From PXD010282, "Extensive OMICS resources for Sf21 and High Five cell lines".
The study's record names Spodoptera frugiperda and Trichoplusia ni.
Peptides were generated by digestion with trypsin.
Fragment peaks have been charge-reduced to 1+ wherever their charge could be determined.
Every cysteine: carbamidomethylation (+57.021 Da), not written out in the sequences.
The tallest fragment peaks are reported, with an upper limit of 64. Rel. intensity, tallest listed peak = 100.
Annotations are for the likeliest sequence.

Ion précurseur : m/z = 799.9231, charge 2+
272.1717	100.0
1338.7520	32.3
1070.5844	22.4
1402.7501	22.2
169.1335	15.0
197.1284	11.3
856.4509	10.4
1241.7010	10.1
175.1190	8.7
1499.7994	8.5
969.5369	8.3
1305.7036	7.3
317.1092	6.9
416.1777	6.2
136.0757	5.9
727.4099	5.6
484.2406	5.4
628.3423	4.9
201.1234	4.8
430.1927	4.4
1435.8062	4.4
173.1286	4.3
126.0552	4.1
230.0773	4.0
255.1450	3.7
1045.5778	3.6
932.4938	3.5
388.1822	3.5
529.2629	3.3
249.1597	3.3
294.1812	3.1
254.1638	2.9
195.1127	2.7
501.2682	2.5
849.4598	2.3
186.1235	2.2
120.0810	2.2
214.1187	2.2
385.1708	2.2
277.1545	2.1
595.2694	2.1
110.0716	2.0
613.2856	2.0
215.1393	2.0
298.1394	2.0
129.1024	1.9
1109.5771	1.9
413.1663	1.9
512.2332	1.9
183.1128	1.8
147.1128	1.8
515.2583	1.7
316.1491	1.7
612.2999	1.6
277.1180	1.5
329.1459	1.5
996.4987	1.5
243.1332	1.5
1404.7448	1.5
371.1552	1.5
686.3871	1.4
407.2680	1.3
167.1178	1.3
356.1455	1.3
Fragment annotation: 173.13 a2 | 175.12 y1 | 183.11 b2-H2O | 186.12 internal NV-CO | 197.13 internal TL-H2O | 201.12 b2 | 214.12 internal NV | 215.14 internal TL | 230.08 internal DN | 243.13 internal LE | 255.15 y2-NH3 | 272.17 y2 | 298.14 b3-H2O | 316.15 b3 | 317.11 internal SDN | 329.15 internal DNV | 413.17 b4-NH3 | 416.18 internal SDNV | 430.19 b4 | 501.27 a5 | 512.23 b5-NH3 | 515.26 y4 | 529.26 b5 | 612.30 b6-H2O | 613.29 b6-NH3 | 628.34 y5 | 727.41 y6 | 856.45 y7 | 969.54 y8 | 1070.58 y9
Hits:
1) ISDNVTLEVLQDPR (0.99)
Modifications: none
Elemental formula: C68H115N19O25
Calculated mass: 1597.8312 Da
Mass error: +0.3 ppm
Share of listed intensity explained: 58%
Bond coverage: 11 of 13
From protein: tRNA (guanosine(18)-2'-O)-methyltransferase TARBP1 (LOC118265605, A0A9R0CZ49)
Organism: Spodoptera frugiperda
Stretches of unproven order: I1-S2, Q11-D12